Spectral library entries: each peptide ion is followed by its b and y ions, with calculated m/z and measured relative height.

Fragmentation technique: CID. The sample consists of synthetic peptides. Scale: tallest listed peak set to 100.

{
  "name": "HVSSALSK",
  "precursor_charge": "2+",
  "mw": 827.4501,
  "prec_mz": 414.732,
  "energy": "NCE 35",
  "masses": [147.113, 206.103, 234.145, 237.135, 253.153, 298.164, 324.167, 346.203, 347.229, 411.199, 418.266, 482.236, 505.298, 592.330, 595.320, 682.352, 691.398],
  "heights": [10, 1, 12, 44, 1, 7, 4, 5, 6, 1, 2, 11, 6, 100, 16, 13, 30],
  "annotation": ["y1", "b4++", "y2", "b2", "y5++", "b6++", "b3", "y7++", "y3", "b4", "y4", "b5", "y5", "y6", "b6", "b7", "y7"]
}

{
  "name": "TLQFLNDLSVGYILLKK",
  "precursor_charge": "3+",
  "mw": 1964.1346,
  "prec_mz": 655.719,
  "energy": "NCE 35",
  "masses": [215.139, 251.192, 275.208, 343.198, 388.292, 389.265, 417.776, 467.310, 490.266, 501.376, 567.368, 603.350, 614.460, 624.882, 681.903, 717.393, 738.445, 777.523, 811.979, 832.420, 834.545, 876.009, 932.551, 933.613, 945.504, 1020.645, 1032.536, 1131.604, 1133.729, 1188.626, 1248.756, 1351.689, 1362.799, 1622.952, 1690.941],
  "heights": [5, 1, 1, 4, 1, 1, 1, 1, 2, 1, 2, 2, 1, 2, 6, 1, 15, 1, 51, 1, 1, 100, 1, 1, 1, 1, 1, 1, 1, 1, 1, 1, 1, 1, 1],
  "annotation": ["b2", "y4++", "y2", "b3", "y3", "y6++", "y7++", "y8++", "b4", "y4", "y10++", "b5", "y5", "y11++", "y12++", "b6", "y13++", "y6", "y14++", "b7", "y7", "y15++", "y16++", "y8", "b8", "y9", "b9", "b10", "y10", "b11", "y11", "b12", "y12", "y14", "b15"]
}

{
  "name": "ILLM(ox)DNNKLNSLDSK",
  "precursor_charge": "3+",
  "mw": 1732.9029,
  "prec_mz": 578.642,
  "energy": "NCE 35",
  "masses": [175.090, 227.175, 234.145, 275.148, 332.169, 340.259, 349.172, 388.711, 452.759, 462.256, 479.755, 487.295, 509.780, 536.297, 549.288, 566.801, 593.318, 602.322, 624.315, 636.834, 663.331, 697.833, 716.365, 750.890, 754.375, 776.415, 794.406, 810.917, 830.408, 904.510, 958.503, 1018.553, 1071.587, 1132.596, 1185.630, 1247.623, 1272.662],
  "heights": [1, 7, 5, 1, 1, 1, 1, 1, 1, 1, 1, 1, 1, 2, 2, 3, 1, 1, 6, 1, 4, 15, 1, 13, 100, 2, 1, 14, 1, 1, 1, 1, 1, 1, 1, 1, 1],
  "annotation": ["y3++", "b2", "y2", "y5++", "y6++", "b3", "y3", "y7++", "y8++", "y4", "b8++", "b4", "y9++", "b9++", "y5", "y10++", "b10++", "b5", "y11++", "b11++", "y6", "y12++", "b6", "b13++", "y13++", "y7", "b14++", "y14++", "b7", "y8", "b8", "y9", "b9", "y10", "b10", "y11", "b11"]
}

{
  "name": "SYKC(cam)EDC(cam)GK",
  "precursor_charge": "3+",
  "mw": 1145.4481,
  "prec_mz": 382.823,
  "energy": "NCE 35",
  "masses": [147.113, 182.586, 190.102, 204.134, 240.100, 251.103, 270.118, 304.621, 334.639, 364.165, 392.153, 448.684, 472.168, 479.192, 500.679, 530.215, 539.228, 608.234, 668.271, 768.265, 783.298],
  "heights": [3, 1, 1, 2, 1, 16, 3, 6, 7, 22, 3, 100, 11, 11, 6, 36, 2, 2, 1, 3, 1],
  "annotation": ["y1", "y3++", "b3++", "y2", "y4++", "b2", "b4++", "y5++", "b5++", "y3", "b6++", "y7++", "b7++", "y4", "b8++", "y8++", "b4", "y5", "b5", "y6", "b6"]
}

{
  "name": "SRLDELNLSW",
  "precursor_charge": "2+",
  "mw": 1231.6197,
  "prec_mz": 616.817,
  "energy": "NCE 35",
  "masses": [205.097, 244.140, 292.129, 357.224, 405.213, 414.714, 471.256, 472.251, 514.772, 519.256, 573.301, 601.294, 632.340, 714.378, 761.383, 828.421, 876.410, 941.505, 989.494, 1028.537],
  "heights": [32, 2, 61, 1, 10, 1, 9, 5, 31, 13, 1, 9, 4, 23, 2, 25, 1, 98, 2, 100],
  "annotation": ["y1", "b2", "y2", "b3", "y3", "b7++", "b8++", "b4", "b9++", "y4", "y9++", "b5", "y5", "b6", "y6", "b7", "y7", "b8", "y8", "b9"]
}

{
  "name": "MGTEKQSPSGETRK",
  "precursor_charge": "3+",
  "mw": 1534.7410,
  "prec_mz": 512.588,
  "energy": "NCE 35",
  "masses": [147.113, 189.069, 202.634, 267.156, 274.131, 290.117, 295.666, 303.214, 338.160, 339.182, 387.709, 404.262, 419.159, 430.203, 431.225, 473.719, 495.254, 502.229, 533.304, 547.254, 559.302, 566.751, 590.326, 617.274, 623.823, 674.347, 675.313, 677.358, 695.325, 702.857, 762.345, 774.410, 859.398, 861.442, 946.430, 989.501],
  "heights": [1, 4, 1, 1, 1, 2, 7, 1, 1, 1, 41, 10, 5, 3, 14, 18, 34, 11, 7, 2, 19, 3, 21, 4, 10, 40, 14, 12, 12, 100, 17, 9, 1, 4, 1, 1],
  "annotation": ["y1", "b2", "y3++", "y4++", "b5++", "b3", "y5++", "y2", "b6++", "y6++", "y7++", "y3", "b4", "b8++", "y8++", "b9++", "y9++", "b10++", "y4", "b5", "y10++", "b11++", "y5", "b12++", "y11++", "y12++", "b6", "y6", "b13++", "y13++", "b7", "y7", "b8", "y8", "b9", "y9"]
}

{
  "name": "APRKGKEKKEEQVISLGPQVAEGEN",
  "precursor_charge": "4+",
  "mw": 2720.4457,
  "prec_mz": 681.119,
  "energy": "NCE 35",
  "masses": [227.150, 262.103, 299.187, 319.125, 325.198, 384.230, 384.900, 448.167, 448.277, 453.293, 470.600, 510.315, 519.205, 618.273, 627.030, 641.367, 652.341, 659.381, 695.355, 705.397, 754.931, 757.061, 758.769, 767.452, 811.473, 843.384, 854.989, 863.805, 884.143, 895.547, 900.406, 911.531, 913.960, 940.042, 988.568, 1013.490, 1023.642, 1042.529, 1052.597, 1100.522, 1135.087, 1213.606, 1277.185, 1312.674, 1440.733],
  "heights": [1, 1, 1, 4, 1, 1, 1, 6, 6, 1, 1, 1, 16, 4, 9, 3, 1, 1, 1, 1, 1, 1, 61, 1, 1, 5, 2, 100, 1, 1, 12, 3, 1, 3, 1, 3, 1, 1, 1, 6, 1, 1, 1, 1, 1],
  "annotation": ["b4++", "y2", "b8+++", "y3", "b3", "b7++", "b10+++", "y4", "b8++", "b4", "b12+++", "b5", "y5", "y6", "b17+++", "b11++", "y18+++", "b18+++", "y19+++", "b12++", "b13++", "y21+++", "b21+++", "b7", "b14++", "y8", "b15++", "b24+++", "y24+++", "b8", "y9", "b16++", "y17++", "b17++", "b18++", "y10", "b9", "y19++", "b19++", "y11", "y21++", "y12", "y23++", "y13", "y14"]
}

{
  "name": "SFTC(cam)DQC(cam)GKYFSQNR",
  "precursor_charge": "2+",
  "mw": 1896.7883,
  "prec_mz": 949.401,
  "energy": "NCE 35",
  "masses": [289.162, 336.155, 417.220, 496.186, 500.254, 504.252, 580.269, 611.213, 624.245, 644.299, 651.321, 701.812, 739.272, 741.295, 781.827, 814.384, 832.351, 862.346, 899.302, 905.885, 942.479, 956.324, 999.501, 1084.419, 1159.531, 1247.482, 1287.590, 1394.550, 1402.617, 1481.582, 1562.647, 1609.641, 1663.695, 1723.684],
  "heights": [3, 3, 6, 2, 1, 37, 1, 12, 1, 10, 61, 10, 6, 1, 32, 100, 89, 1, 9, 9, 10, 2, 48, 11, 40, 26, 46, 18, 15, 3, 6, 3, 2, 4],
  "annotation": ["y2", "b3", "y3", "b4", "y8++", "y4", "y9++", "b5", "b10++", "y10++", "y5", "y11++", "b6", "b12++", "y12++", "y6", "y13++", "b14++", "b7", "y14++", "y7", "b8", "y8", "b9", "y9", "b10", "y10", "b11", "y11", "b12", "y12", "b13", "y13", "b14"]
}

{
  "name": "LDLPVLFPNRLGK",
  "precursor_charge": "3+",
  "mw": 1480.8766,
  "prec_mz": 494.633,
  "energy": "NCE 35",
  "masses": [147.113, 159.113, 204.134, 229.118, 237.163, 294.185, 317.218, 342.202, 342.711, 416.245, 439.255, 472.787, 473.319, 522.322, 538.324, 570.848, 583.340, 587.362, 627.390, 639.882, 651.408, 668.393, 684.904, 798.476, 831.484, 895.529, 944.568, 1043.636, 1140.689, 1165.673],
  "heights": [1, 1, 1, 9, 1, 1, 1, 8, 8, 4, 1, 3, 2, 8, 1, 100, 1, 1, 67, 1, 1, 1, 27, 1, 1, 1, 1, 1, 1, 1],
  "annotation": ["y1", "y3++", "y2", "b2", "y4++", "y5++", "y3", "b3", "y6++", "y7++", "b4", "y8++", "y4", "y9++", "b5", "y10++", "b10++", "y5", "y11++", "b11++", "b6", "b12++", "y12++", "b7", "y7", "b8", "y8", "y9", "y10", "b10"]
}

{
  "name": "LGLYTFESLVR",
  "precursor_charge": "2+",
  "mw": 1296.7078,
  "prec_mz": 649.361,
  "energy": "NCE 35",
  "masses": [274.187, 284.197, 302.177, 375.711, 387.271, 426.235, 447.260, 474.303, 507.766, 548.308, 564.308, 592.819, 603.346, 695.376, 750.414, 824.419, 851.462, 911.451, 1014.525, 1024.535, 1123.603, 1127.609, 1184.631],
  "heights": [9, 16, 1, 1, 9, 1, 12, 27, 6, 11, 11, 3, 35, 9, 65, 8, 100, 4, 60, 6, 8, 5, 6],
  "annotation": ["y2", "b3", "y5++", "y6++", "y3", "y7++", "b4", "y4", "y8++", "b5", "y9++", "y10++", "y5", "b6", "y6", "b7", "y7", "b8", "y8", "b9", "b10", "y9", "y10"]
}

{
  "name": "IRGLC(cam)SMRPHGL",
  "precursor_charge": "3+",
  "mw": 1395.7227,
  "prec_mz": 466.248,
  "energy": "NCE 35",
  "masses": [132.102, 164.111, 189.123, 212.121, 220.653, 270.192, 290.172, 300.668, 326.182, 327.214, 344.184, 355.692, 399.208, 409.704, 423.235, 440.298, 479.223, 487.755, 535.765, 536.281, 564.276, 579.336, 600.329, 604.811, 633.321, 642.327, 687.361, 710.377, 797.409, 818.401, 957.439, 974.502, 1071.555, 1127.545],
  "heights": [1, 1, 9, 1, 1, 2, 1, 2, 1, 2, 3, 2, 5, 5, 11, 12, 5, 14, 1, 9, 6, 6, 3, 100, 32, 47, 3, 3, 3, 1, 1, 1, 1, 1],
  "annotation": ["y1", "b3++", "y2", "y4++", "b4++", "b2", "y5++", "b5++", "y3", "b3", "b6++", "y6++", "y7++", "b7++", "y4", "b4", "y8++", "b8++", "y9++", "b9++", "y10++", "y5", "b5", "b10++", "b11++", "y11++", "b6", "y6", "y7", "b7", "y8", "b8", "b9", "y10"]
}

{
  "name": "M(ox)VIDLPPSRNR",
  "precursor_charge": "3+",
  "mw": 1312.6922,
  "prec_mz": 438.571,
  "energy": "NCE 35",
  "masses": [145.085, 175.119, 223.135, 247.111, 266.651, 289.162, 315.178, 360.195, 363.704, 420.246, 445.263, 475.222, 477.759, 513.276, 534.301, 570.298, 583.836, 629.348, 685.359, 726.401, 782.412, 869.444],
  "heights": [1, 1, 1, 9, 1, 1, 1, 8, 19, 41, 1, 5, 38, 1, 100, 1, 5, 1, 1, 1, 1, 1],
  "annotation": ["y2++", "y1", "y3++", "b2", "y4++", "y2", "y5++", "b3", "y6++", "y7++", "y3", "b4", "y8++", "b9++", "y9++", "b10++", "y10++", "y5", "b6", "y6", "b7", "b8"]
}